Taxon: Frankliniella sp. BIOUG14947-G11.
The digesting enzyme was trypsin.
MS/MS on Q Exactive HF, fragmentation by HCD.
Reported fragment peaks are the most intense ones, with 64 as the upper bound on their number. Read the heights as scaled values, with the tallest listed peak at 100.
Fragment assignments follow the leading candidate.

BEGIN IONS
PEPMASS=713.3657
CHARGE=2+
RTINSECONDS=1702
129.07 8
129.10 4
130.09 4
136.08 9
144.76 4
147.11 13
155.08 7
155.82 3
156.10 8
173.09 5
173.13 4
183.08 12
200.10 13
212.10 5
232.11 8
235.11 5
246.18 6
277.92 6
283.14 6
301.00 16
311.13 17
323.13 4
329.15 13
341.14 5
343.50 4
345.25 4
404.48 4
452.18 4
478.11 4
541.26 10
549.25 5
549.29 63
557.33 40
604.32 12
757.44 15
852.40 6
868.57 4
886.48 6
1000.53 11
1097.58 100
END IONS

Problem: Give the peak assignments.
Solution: 129.10 -> y1-18, 130.09 -> y1-17, 147.11 -> y1, 173.09 -> a2, 183.08 -> b2-18, 200.10 -> internal-AQ, 212.10 -> internal-PN, 246.18 -> y2, 311.13 -> b3-18, 323.13 -> internal-PNE-18, 329.15 -> b3, 341.14 -> internal-PNE, 345.25 -> y3, 541.26 -> internal-PNEK[+72.0211], 549.29 -> y9^2+, 557.33 -> y5, 604.32 -> y10-18^2+, 757.44 -> y6, 886.48 -> y7, 1000.53 -> y8, 1097.58 -> y9

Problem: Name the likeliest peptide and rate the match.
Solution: EAQPNEK[+72.0211]PDVVK
Reliability: probable, 90%

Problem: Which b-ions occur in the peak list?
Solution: b3.

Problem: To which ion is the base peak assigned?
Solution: At m/z 1097.58 the ion is y9, which denotes the last 9 residues (PNEKPDVVK), charge 1+.

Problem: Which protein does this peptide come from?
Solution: 40S ribosomal protein S15 (LOC113216023, A0A6J1TDB4, Frankliniella occidentalis), residues 68 to 79; it is shared, with other genes numbering 1.